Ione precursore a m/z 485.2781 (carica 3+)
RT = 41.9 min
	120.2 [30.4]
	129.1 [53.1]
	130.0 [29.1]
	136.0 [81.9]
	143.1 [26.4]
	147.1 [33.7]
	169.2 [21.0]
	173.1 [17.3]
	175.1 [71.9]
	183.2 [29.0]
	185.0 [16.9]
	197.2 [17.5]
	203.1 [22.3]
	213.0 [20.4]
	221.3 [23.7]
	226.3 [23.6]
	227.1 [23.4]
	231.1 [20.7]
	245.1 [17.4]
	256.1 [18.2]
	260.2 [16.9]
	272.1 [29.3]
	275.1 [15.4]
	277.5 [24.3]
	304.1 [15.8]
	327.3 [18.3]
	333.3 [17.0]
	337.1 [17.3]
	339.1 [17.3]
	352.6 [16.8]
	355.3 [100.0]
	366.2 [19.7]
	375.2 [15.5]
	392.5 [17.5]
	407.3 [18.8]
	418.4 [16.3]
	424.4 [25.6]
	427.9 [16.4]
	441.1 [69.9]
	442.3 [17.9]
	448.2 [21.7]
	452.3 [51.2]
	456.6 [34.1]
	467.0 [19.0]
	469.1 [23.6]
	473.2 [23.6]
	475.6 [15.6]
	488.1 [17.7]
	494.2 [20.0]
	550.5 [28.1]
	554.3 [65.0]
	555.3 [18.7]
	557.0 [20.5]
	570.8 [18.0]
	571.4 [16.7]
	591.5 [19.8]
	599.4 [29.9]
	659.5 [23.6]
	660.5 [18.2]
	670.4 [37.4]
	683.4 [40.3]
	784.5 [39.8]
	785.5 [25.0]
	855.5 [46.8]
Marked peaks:
120.2  immonium F
175.1  y1
304.1  y2
355.3  b3
424.4  a4
441.1  y3
452.3  b4
550.5  y9++
554.3  y4
555.3  y4 iso1
571.4  a5
599.4  b5
670.4  b6
683.4  y5
784.5  y6
785.5  y6 iso1
855.5  y7
Suggested sequence: K(me)LVPFATELHER
Assignment confidence: 85%
Other candidates: something unlisted (confidence 15%)
PTMs: methylation on K1 | Molecular formula: C67H108N18O18 | Precursor mass error: +2.5 ppm | Bond coverage: 9 of 11 | Protein match: Apolipoprotein A-IV (APOA4, P06727) | Protein positions: 79-90 | Taxon: Homo sapiens | Precursor neutral mass: 1452.812 Da

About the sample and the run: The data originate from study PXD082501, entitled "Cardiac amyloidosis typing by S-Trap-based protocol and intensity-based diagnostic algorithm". Sample from Homo sapiens. Congo-red-stained endomyocardial biopsy sections; amyloid-rich areas laser-capture microdissected; S-Trap trypsin digestion; label-free nanoLC-MS/MS on Orbitrap Fusion. Conditions of this sample: material: endomyocardial biopsy, amyloid-rich microdissected area; clinical group: cardiac amyloidosis; extract: S-Trap tryptic digest. Peptides were produced with trypsin as the protease. The mass spectrometer used was Orbitrap Fusion, with HCD as the fragmentation method. The fragment scans are low resolution (about ±0.5 m/z).